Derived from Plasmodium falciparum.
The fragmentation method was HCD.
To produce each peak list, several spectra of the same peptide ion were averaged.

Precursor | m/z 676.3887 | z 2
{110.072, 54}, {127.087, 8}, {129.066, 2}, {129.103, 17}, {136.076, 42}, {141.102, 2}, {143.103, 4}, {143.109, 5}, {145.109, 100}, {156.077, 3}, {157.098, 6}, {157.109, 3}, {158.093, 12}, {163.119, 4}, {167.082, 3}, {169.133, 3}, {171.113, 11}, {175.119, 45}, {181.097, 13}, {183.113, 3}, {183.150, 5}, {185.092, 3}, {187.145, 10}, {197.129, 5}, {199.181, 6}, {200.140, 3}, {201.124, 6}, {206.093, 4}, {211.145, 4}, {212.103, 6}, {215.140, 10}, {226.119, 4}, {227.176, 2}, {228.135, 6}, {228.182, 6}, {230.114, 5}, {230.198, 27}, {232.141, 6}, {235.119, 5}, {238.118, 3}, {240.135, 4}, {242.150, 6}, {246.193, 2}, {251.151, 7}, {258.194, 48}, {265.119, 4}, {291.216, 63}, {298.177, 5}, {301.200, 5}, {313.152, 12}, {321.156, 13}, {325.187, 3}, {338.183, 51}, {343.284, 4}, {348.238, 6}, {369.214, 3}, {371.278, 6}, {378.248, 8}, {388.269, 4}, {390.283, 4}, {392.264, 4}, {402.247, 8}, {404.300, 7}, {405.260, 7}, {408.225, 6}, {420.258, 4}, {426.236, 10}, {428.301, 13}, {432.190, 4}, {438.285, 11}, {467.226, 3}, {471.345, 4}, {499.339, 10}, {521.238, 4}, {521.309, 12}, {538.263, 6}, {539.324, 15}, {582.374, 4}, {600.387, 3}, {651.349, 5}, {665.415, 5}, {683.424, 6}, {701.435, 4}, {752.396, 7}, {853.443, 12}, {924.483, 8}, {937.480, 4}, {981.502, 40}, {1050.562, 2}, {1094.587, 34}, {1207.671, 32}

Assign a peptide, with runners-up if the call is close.
[iTRAQ4plex]-LIGATTIAEYR
Conf.: firm, 99%

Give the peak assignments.
Imm-Y	136.076
whole tag	145.109
y1-18	157.109
y1-17	158.093
y1	175.119
GAT-18 internal	212.103
GAT internal	230.114
a1	230.198
IGA internal	242.150
b1	258.194
y2-17	321.156
y2	338.183
a2	343.284
b2	371.278
b3	428.301
y3	467.226
a4	471.345
b4	499.339
y4-17	521.238
y4	538.263
b5-18	582.374
b5	600.387
y5	651.349
b6-18	683.424
b6	701.435
y6	752.396
y7	853.443
y8	924.483
y9	981.502
y10	1094.587

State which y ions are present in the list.
y1, y2, y3, y4, y5, y6, y7, y8, y9 and y10.